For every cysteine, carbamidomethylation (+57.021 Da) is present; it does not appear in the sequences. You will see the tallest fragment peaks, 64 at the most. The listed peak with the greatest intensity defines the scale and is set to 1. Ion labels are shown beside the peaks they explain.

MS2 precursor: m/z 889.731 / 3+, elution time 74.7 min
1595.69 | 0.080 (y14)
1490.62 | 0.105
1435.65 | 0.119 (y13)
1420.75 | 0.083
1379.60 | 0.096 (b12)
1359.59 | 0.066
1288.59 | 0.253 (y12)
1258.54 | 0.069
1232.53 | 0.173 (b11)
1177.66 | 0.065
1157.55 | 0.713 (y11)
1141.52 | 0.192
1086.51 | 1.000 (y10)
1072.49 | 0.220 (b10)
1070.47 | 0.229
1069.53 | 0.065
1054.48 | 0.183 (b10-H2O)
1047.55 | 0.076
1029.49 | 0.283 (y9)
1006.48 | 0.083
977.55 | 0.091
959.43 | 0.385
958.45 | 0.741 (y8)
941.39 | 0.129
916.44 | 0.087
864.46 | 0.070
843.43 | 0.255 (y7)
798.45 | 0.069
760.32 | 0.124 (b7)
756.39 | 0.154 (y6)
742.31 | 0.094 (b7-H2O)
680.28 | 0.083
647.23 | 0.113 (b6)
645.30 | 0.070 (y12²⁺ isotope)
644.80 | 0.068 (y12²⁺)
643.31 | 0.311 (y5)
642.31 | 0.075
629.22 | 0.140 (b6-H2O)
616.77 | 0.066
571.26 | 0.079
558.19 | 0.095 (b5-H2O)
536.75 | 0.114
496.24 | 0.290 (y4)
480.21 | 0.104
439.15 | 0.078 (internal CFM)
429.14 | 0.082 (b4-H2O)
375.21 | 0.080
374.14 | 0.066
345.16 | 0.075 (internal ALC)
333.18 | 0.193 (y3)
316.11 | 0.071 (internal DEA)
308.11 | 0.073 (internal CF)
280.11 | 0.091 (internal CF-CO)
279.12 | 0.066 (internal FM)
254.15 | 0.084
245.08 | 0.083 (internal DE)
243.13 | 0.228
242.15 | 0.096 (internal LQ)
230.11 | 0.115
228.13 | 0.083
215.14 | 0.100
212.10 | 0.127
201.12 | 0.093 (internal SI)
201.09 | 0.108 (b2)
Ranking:
#1 EAMDEALQALCFMAGAN(deam)SIFYGEK, probability 99%
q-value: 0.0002

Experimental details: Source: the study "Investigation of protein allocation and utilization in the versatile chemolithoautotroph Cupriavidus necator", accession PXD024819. The specimen is from Cupriavidus necator H16. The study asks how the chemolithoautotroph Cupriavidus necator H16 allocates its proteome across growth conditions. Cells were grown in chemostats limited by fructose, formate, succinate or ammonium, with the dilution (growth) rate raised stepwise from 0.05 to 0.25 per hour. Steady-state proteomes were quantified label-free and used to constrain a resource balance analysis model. The sample: strain: H16 (DSM 428); genome: GCA_000009285.2; material: whole cells; setting: chemostat steady state; medium: minimal medium, ammonium limitation (fructose carbon source); dilution rate: 0.20 per hour. Protease for the digest: trypsin. Note that the data were acquired on Q Exactive HF with HCD fragmentation.